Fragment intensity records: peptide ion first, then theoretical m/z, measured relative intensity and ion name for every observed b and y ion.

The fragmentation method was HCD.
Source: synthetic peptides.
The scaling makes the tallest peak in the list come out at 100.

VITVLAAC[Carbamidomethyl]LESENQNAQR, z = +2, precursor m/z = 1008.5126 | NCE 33
-----
175.119 [100] y1,
213.160 [24] b2,
314.207 [59] b3,
413.276 [26] b4,
730.359 [39] y6,
946.434 [59] y8,
1075.476 [55] y9,
1188.560 [59] y10,
1348.591 [72] y11,
1419.628 [61] y12,
1490.665 [78] y13,
1603.749 [33] y14
-----

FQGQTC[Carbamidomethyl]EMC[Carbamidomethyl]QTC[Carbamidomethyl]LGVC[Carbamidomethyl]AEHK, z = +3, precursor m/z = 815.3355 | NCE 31
-----
147.113 [30] y1,
276.134 [97] b2,
284.172 [40] y2,
322.645 [2] y5(2+),
333.156 [17] b3,
400.690 [13] y7(2+),
413.214 [10] y3,
457.232 [7] y8(2+),
461.214 [12] b4,
484.251 [15] y4,
537.247 [18] y9(2+),
562.262 [11] b5,
587.771 [1] y10(2+),
644.282 [54] y5,
722.293 [4] b6,
731.815 [5] y12(2+),
743.350 [25] y6,
797.336 [32] y13(2+),
800.372 [100] y7,
851.335 [13] b7,
861.857 [1] y14(2+),
913.456 [43] y8,
941.872 [8] y15(2+),
982.376 [3] b8,
992.396 [12] y16(2+),
1073.487 [38] y9,
1084.936 [28] y18(2+),
1142.406 [4] b9,
1149.447 [3] b19(2+),
1174.534 [31] y10,
1302.593 [12] y11,
1462.624 [11] y12,
1593.664 [2] y13,
1722.707 [1] y14
-----

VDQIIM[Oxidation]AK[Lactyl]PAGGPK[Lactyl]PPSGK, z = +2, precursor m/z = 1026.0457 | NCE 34
-----
147.113 [2] y1,
204.134 [1] y2,
215.103 [3] b2,
291.166 [2] y3,
343.161 [30] b3,
388.219 [9] y4,
456.245 [13] b4,
485.272 [100] y5,
569.329 [5] b5,
685.388 [1] y6,
716.365 [3] b6,
782.441 [7] y7,
787.402 [3] b7,
839.462 [7] y8,
896.484 [12] y9,
967.521 [3] y10,
987.518 [5] b8,
1064.573 [73] y11,
1264.690 [12] y12,
1269.651 [1] b12,
1335.727 [10] y13,
1482.762 [7] y14,
1595.846 [3] y15
-----

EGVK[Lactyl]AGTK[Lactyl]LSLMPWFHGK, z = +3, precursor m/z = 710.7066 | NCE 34
-----
147.113 [6] y1,
187.071 [13] b2,
204.134 [10] y2,
286.140 [3] b3,
341.193 [35] y3,
386.200 [18] y6(2+),
451.721 [2] y7(2+),
458.243 [2] b8(2+),
486.256 [7] b4,
488.262 [24] y4,
557.293 [7] b5,
558.301 [4] b10(2+),
674.341 [13] y5,
715.362 [5] b7,
771.394 [100] y6,
787.413 [2] y13(2+),
902.434 [29] y7,
915.478 [13] b8,
1015.518 [17] y8,
1028.562 [2] b9,
1102.550 [41] y9,
1115.594 [3] b10,
1215.634 [13] y10,
1573.820 [2] y13
-----

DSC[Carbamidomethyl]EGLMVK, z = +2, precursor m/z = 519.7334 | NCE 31
-----
147.113 [100] y1,
203.066 [60] b2,
245.657 [1] y4(2+),
246.181 [47] y2,
363.097 [14] b3,
377.222 [42] y3,
418.704 [38] y7(2+),
462.220 [7] y8(2+),
490.306 [8] y4,
492.139 [1] b4,
547.327 [92] y5,
549.161 [5] b5,
662.245 [2] b6,
676.370 [94] y6,
793.286 [2] b7,
836.400 [73] y7,
923.432 [1] y8
-----

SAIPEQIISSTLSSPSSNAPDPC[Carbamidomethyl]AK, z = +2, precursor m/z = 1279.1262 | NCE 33
-----
147.113 [3] y1,
218.150 [5] y2,
272.160 [4] b3,
378.181 [6] y3,
475.233 [100] y4,
626.314 [10] b6,
687.313 [47] y6,
739.398 [8] b7,
758.350 [15] y7,
852.483 [6] b8,
872.393 [6] y8,
959.425 [10] y9,
1143.510 [23] y11,
1230.542 [13] y12,
1317.574 [20] y13,
1430.658 [5] y14,
1531.706 [5] y15,
1618.738 [4] y16,
1705.770 [9] y17,
1818.854 [6] y18
-----

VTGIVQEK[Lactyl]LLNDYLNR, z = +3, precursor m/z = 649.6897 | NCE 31
-----
175.119 [41] y1,
201.123 [40] b2,
258.145 [14] b3,
289.162 [12] y2,
371.229 [26] b4,
402.246 [17] y3,
454.235 [4] y7(2+),
464.261 [9] b8(2+),
470.297 [9] b5,
510.777 [2] y8(2+),
565.309 [39] y4,
598.356 [6] b6,
675.357 [5] y10(2+),
680.336 [37] y5,
727.398 [17] b7,
739.386 [5] y11(2+),
794.379 [100] y6,
907.463 [42] y7,
924.497 [10] y15(2+),
927.515 [15] b8,
1020.547 [33] y8,
1040.599 [9] b9,
1220.663 [2] y9,
1349.706 [3] y10
-----

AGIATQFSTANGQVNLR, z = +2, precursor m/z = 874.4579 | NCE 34
-----
129.066 [3] b2,
175.119 [43] y1,
242.150 [37] b3,
288.203 [15] y2,
313.187 [13] b4,
402.246 [15] y3,
414.235 [7] b5,
501.314 [12] y4,
542.293 [3] b6,
629.373 [4] y5,
686.394 [22] y6,
689.362 [3] b7,
800.437 [33] y7,
871.474 [30] y8,
972.522 [40] y9,
1059.554 [100] y10,
1206.623 [92] y11,
1334.681 [32] y12,
1435.729 [29] y13,
1506.766 [9] y14
-----

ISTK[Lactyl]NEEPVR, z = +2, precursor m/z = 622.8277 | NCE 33
-----
175.119 [27] y1,
201.123 [14] b2,
274.187 [2] y2,
302.171 [15] b3,
315.166 [7] y5(2+),
371.240 [54] y3,
372.188 [2] y6(2+),
472.246 [13] y7(2+),
500.283 [30] y4,
502.287 [2] b4,
522.770 [18] y8(2+),
566.286 [12] y9(2+),
616.330 [1] b5,
629.325 [29] y5,
743.368 [100] y6,
943.484 [53] y7,
1044.532 [58] y8,
1131.564 [58] y9
-----